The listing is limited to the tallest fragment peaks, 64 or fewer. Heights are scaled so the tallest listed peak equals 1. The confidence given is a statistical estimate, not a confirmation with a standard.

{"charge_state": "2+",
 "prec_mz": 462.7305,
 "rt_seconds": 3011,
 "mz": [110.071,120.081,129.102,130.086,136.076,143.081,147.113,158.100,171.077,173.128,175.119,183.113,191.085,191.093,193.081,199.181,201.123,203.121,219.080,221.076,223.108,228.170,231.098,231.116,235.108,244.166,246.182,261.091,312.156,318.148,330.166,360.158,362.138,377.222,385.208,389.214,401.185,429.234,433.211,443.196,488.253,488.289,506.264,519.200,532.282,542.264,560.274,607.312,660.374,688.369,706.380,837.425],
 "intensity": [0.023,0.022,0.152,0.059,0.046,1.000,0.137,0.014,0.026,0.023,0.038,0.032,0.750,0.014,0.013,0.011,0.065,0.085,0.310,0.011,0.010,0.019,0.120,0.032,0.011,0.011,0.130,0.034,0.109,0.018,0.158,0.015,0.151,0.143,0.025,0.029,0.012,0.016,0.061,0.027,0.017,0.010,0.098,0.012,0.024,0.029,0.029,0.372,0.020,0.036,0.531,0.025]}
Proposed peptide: SMVTEMVK
Reliability: almost certain
Modified residues: none
Molecular formula: C38H69N9O13S2
Calculated mass: 923.4456 Da
Matched intensity: 70%
Backbone bonds with an ion: 7 of 7
Protein match: Fe-S cluster assembly scaffold protein NifU (nifU, A0A857DHR8)
Location: 66-73
Species: Dehalobacter restrictus
Observed mass: 923.446 Da
Cleavage: one end was not made by the enzyme
Explained peaks: 129.10 y1-H2O | 130.09 y1-NH3 | 147.11 y1 | 173.13 int VT-CO | 183.11 int VT-H2O | 191.09 a2 | 201.12 int VT | 203.12 int MV-CO | 219.08 b2 | 228.17 y2-H2O | 231.10 int TE | 231.12 int MV | 246.18 y2 | 261.09 int EM | 312.16 int VTE-H2O | 318.15 b3 | 330.17 int VTE | 360.16 int EMV | 362.14 int TEM | 377.22 y3 | 401.19 b4-H2O | 488.25 y4-H2O | 506.26 y4 | 607.31 y5 | 688.37 y6-H2O | 706.38 y6 | 837.43 y7

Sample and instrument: The digest was prepared with trypsin. Mass spectrometer Orbitrap Exploris 480, fragmentation HCD.